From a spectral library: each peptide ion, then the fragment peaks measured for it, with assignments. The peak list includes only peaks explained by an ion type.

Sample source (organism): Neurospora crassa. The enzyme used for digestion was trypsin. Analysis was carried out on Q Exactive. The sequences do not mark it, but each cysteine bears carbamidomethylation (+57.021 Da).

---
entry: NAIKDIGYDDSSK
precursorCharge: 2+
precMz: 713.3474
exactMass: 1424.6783
peaks:
  129.1030: 100  # y1-H2O
  130.0870: 18  # y1-NH3
  136.0770: 13  # Imm-Y
  147.1130: 31  # y1
  158.0930: 70  # a2
  171.1130: 4  # int(IG)
  186.0880: 94  # b2
  216.1360: 3  # y2-H2O
  234.1460: 18  # y2
  242.1860: 8  # int(IK)
  244.1310: 5  # int(KD)
  281.1620: 3  # b3-H2O
  282.1450: 8  # b3-NH3
  299.1720: 43  # b3
  321.1780: 22  # y3
  357.2150: 12  # int(IKD)
  410.2430: 5  # b4-NH3
  427.2700: 4  # b4
  436.2040: 21  # y4
  438.2380: 12  # b8^2
  451.1490: 4  # int(GYDD)
  525.2720: 4  # b5-NH3
  542.2990: 6  # b5
  551.2330: 15  # y5
  564.2640: 11  # y10^2
  771.3170: 36  # y7
  884.4050: 30  # y8
  981.4170: 4  # y9-H2O
  999.4300: 34  # y9
  1127.5291: 23  # y10
Estimated probability: 99%

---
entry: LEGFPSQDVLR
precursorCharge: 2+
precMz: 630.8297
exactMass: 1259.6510
peaks:
  101.0720: 9  # Imm-Q
  102.0560: 6  # Imm-E
  120.0810: 37  # Imm-F
  158.0930: 8  # y1-NH3
  175.1200: 42  # y1
  187.0710: 8  # int(EG)
  215.1400: 48  # a2
  243.1340: 50  # b2
  288.2040: 8  # y2
  300.1560: 41  # b3
  387.2720: 17  # y3
  407.7260: 11  # y7^2
  613.3310: 6  # y5-NH3
  717.3910: 17  # y6
  796.4270: 5  # y7-H2O
  797.4190: 6  # y7-NH3
  814.4440: 100  # y7
  1018.5360: 30  # y9
Estimated probability: 99%

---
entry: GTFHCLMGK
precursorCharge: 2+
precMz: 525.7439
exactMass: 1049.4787
peaks:
  104.0540: 20  # Imm-M
  110.0720: 100  # Imm-H
  120.0810: 75  # Imm-F
  129.1030: 100  # y1-H2O
  130.0870: 31  # y1-NH3
  131.0820: 14  # a2
  147.1130: 36  # y1
  159.0770: 13  # b2
  186.1240: 20  # y2-H2O
  187.1080: 14  # y2-NH3
  204.1350: 46  # y2
  335.1750: 20  # y3
  373.1790: 29  # y6^2
  411.1820: 9  # int(HCL)
  443.2050: 11  # b4
  445.1670: 14  # int(FHC)
  448.2580: 9  # y4
  603.2350: 16  # b5
  608.2900: 32  # y5
  716.3170: 8  # b6
  745.3500: 20  # y6
Estimated probability: 99%

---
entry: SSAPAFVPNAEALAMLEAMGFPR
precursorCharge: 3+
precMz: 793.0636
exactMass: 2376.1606
peaks:
  102.0560: 18  # Imm-E
  104.0540: 37  # Imm-M
  120.0810: 91  # Imm-F
  141.1030: 13  # int(AP-CO)
  157.0610: 29  # b2-H2O
  169.0980: 40  # int(AP)
  169.1350: 13  # int(VP-CO)
  175.1200: 53  # y1
  197.1290: 16  # int(VP)
  201.0880: 16  # int(AE)
  212.1040: 35  # int(PN)
  215.1400: 20  # int(LE-CO)
  217.1370: 20  # int(ML-CO)
  228.0980: 27  # b3-H2O
  243.1360: 21  # int(LE)
  245.1320: 15  # int(ML)
  255.1460: 55  # y2-NH3
  272.1730: 75  # y2
  283.1410: 31  # int(PNA)
  314.1730: 15  # int(EAL)
  316.1670: 48  # int(PAF)
  412.1830: 33  # int(PNAE)
  415.2370: 22  # int(PAFV)
  419.2420: 39  # y3
  476.2640: 90  # y4
  483.2200: 31  # int(PNAEA)
  543.2560: 14  # b6-H2O
  561.2640: 15  # b6
  596.3080: 20  # int(PNAEAL)
  607.3050: 53  # y5
  642.3260: 19  # b7-H2O
  660.3360: 22  # b7
  678.3410: 90  # y6
  807.3850: 100  # y7
  920.4690: 67  # y8
  1051.5129: 58  # y9
  1122.5470: 45  # y10
  1142.5480: 14  # b12
  1235.6340: 15  # y11
Estimated probability: 99%